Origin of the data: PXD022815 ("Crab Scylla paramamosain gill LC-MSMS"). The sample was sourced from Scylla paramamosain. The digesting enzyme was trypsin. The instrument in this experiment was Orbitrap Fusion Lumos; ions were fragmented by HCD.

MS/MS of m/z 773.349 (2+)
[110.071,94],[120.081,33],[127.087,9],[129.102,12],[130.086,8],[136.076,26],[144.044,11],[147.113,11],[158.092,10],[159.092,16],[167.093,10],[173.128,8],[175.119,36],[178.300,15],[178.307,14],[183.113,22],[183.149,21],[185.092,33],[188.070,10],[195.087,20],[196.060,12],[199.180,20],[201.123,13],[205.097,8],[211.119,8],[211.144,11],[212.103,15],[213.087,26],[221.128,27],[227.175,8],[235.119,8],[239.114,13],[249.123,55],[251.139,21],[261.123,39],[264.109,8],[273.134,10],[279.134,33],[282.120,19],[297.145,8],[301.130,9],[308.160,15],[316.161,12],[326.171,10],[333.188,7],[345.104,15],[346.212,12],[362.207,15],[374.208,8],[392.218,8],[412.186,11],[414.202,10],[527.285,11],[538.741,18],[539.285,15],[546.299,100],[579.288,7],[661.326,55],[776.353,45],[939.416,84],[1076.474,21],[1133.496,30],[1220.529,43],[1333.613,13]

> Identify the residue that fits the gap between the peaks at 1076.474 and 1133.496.
Subtraction gives 57.022, which matches the residue mass of glycine (G) (57.021).

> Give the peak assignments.
546.299 (y6); 110.071 (immonium H); 939.416 (y9); 661.326 (y7); 776.353 (y8); 1220.529 (y12); 175.119 (y1); 185.092 (a2); 1133.496 (y11); 213.087 (b2); 136.076 (immonium Y); 183.113 (internal-LS-H2O); 1076.474 (y10); 183.149 (internal-PL-CO); 195.087 (internal-GH); 282.120 (internal-SGH); 538.741 (y10^2); 345.104 (internal-DDGG); 308.160 (b3-H2O); 1333.613 (y13); 201.123 (internal-LS); 316.161 (y3-NH3); 211.144 (internal-PL); 326.171 (b3); 158.092 (y1-NH3); 167.093 (internal-GH-CO); 273.134 (internal-HY-CO); 301.130 (internal-HY); 173.128 (internal-LS-CO); 264.109 (internal-SGH-H2O); 333.188 (y3)

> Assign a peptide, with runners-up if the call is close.
DPLSGHYDDGGVSAR, probability 99%

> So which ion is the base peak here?
m/z 546.299, ion y6, the last 6 residues (GGVSAR), charge 1+.

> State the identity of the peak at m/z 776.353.
The peak at m/z 776.353 comes from y8, that is, the last 8 residues (DDGGVSAR), charge 1+.